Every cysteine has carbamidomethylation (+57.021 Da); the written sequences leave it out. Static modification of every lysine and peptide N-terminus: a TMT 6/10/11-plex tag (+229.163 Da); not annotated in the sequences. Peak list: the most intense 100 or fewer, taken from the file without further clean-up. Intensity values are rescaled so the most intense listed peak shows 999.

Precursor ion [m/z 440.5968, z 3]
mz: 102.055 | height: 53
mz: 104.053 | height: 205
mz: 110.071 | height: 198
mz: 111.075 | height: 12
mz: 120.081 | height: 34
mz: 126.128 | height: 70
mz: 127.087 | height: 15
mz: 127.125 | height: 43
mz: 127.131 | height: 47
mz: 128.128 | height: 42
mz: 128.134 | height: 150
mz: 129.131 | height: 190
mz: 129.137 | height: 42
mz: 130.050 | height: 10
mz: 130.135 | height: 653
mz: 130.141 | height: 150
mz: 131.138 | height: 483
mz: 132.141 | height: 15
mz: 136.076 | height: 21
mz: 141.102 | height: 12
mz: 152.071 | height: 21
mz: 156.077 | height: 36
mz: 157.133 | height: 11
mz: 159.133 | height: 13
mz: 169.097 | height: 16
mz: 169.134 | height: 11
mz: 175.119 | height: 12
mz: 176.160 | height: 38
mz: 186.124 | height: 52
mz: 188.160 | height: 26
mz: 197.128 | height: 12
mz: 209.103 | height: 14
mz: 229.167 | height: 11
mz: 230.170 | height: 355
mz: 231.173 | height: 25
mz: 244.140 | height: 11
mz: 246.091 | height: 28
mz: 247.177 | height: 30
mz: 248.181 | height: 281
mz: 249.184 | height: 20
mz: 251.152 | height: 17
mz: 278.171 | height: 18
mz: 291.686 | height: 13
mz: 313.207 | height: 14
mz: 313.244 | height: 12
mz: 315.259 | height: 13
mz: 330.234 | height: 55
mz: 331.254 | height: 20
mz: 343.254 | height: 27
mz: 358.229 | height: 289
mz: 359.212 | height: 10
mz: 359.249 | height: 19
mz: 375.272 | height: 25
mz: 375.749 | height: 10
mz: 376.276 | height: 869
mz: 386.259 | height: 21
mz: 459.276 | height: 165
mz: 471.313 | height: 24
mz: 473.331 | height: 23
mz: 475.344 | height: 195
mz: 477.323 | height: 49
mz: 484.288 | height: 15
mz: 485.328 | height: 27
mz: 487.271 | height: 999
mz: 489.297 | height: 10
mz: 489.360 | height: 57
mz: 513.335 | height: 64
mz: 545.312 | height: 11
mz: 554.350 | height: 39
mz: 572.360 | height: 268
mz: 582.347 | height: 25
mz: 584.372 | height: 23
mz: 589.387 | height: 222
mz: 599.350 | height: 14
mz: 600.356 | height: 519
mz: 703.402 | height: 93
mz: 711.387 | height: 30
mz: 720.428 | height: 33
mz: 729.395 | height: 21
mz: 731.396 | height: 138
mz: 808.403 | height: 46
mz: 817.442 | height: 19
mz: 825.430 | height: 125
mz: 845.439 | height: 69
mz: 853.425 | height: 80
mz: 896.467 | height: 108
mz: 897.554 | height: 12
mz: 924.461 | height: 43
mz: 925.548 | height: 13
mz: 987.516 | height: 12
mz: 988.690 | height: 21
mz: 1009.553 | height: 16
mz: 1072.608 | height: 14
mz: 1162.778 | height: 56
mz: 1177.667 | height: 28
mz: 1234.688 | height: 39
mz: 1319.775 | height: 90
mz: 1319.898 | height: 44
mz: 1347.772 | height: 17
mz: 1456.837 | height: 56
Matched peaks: y1 +K (376.276), y2 +V (475.344), y3 +N (589.387), y4 +M (720.428), b1 +Q (358.229), b2 +E (487.271), b3 +L (600.356), b4 +M (731.396), b5 +N (845.439), y1-NH3 (359.249), y4-NH3 (703.402), b3-H2O (582.347), a1 (330.234), a2 (459.276), a3 (572.360), a5 (817.442), p (1319.775), int(MN) (246.091), imm. E (102.055), imm. M (104.053), whole tag (230.170), reporter ion (126.128), reporter ion (127.125), reporter ion (127.131), reporter ion (128.128), reporter ion (128.134), reporter ion (129.131), reporter ion (129.137), reporter ion (130.135), reporter ion (130.141), reporter ion (131.138), reporter ion iso1 (132.141), whole tag iso1 (231.173)
Candidate sequences: {"QELMNVK": 0.99}
Modifications: only the fixed ones
Precursor mass error: +0.1 ppm
Intensity explained: 75%
Backbone bonds with an ion: 6 of 6
Specificity: one end was not made by the enzyme
Residues whose order the peaks leave open: none

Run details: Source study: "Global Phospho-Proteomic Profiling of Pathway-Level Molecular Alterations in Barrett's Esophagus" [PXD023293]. This sample is of Homo sapiens origin. Conditions of this sample: material: esophageal biopsy; multiplexed: Barrett's esophagus, paired adjacent normal and non-Barrett's control biopsies. Enzymatic digestion was performed using trypsin. Spectrometer: Q Exactive HF-X. Multiply charged fragments may be listed at their singly charged m/z, since the data were charge-deconvoluted.